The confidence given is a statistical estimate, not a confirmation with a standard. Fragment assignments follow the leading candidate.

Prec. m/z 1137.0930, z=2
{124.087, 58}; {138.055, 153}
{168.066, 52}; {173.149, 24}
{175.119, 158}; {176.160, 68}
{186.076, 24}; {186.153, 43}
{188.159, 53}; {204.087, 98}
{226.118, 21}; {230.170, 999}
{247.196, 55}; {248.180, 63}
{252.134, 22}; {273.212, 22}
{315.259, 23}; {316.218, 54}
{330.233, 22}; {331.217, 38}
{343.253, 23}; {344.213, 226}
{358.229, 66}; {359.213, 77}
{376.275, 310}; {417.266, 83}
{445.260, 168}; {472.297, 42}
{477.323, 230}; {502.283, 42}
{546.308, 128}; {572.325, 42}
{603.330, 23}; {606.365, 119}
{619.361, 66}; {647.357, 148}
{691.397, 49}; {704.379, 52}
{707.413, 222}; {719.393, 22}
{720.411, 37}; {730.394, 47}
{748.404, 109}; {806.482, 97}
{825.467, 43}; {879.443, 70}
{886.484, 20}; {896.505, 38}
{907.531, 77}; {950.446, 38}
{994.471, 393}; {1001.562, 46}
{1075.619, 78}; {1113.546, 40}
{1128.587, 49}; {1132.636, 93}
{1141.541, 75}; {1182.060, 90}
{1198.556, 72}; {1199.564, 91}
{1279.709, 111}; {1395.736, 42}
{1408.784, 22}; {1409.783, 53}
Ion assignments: 376.275 y1; 477.323 y2; 606.365 y3; 707.413 y4; 806.482 y5; 907.531 y6; 1075.619 y8; 1132.636 y9; 1279.709 y10; 344.213 b1; 445.260 b2; 546.308 b3; 647.357 b4; 748.404 b5; 879.443 b6; 994.471 b7; 1141.541 b8; 1198.556 b9; 730.394 b5-H2O; 316.218 a1; 417.266 a2; 619.361 a4; 720.411 a5; 1113.546 a8; 226.118 int(GPA); 230.170 cleaved tag; 1199.564 b9 13C
Candidate peptides: {"[TMT6plex]-NTTTTMDFGPATVTETK[TMT6plex]": "very strong, 99%"}
Elemental formula: C92[13C]8H163N21[15N]2O34S | Theoretical neutral mass: 2272.1663 Da | Precursor error: +2.3 ppm | Bond coverage: 15 of 16 | Taxon: Drosophila melanogaster | Neutral mass: 2272.171 Da | Order not fixed by the main ion series: P10-A11

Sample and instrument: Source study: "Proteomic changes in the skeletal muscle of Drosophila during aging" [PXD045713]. The sample is from Drosophila melanogaster. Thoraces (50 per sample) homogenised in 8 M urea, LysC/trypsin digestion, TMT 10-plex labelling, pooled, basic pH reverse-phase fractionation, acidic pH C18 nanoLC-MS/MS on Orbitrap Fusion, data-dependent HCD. Sample conditions: run type: fraction series; strain: w1118; material: thorax (skeletal muscle), male; mixed conditions: age 1 week and 8 weeks; fraction: 14. Digestion protease: trypsin. The instrument in this experiment was Orbitrap Fusion; ions were fragmented by HCD.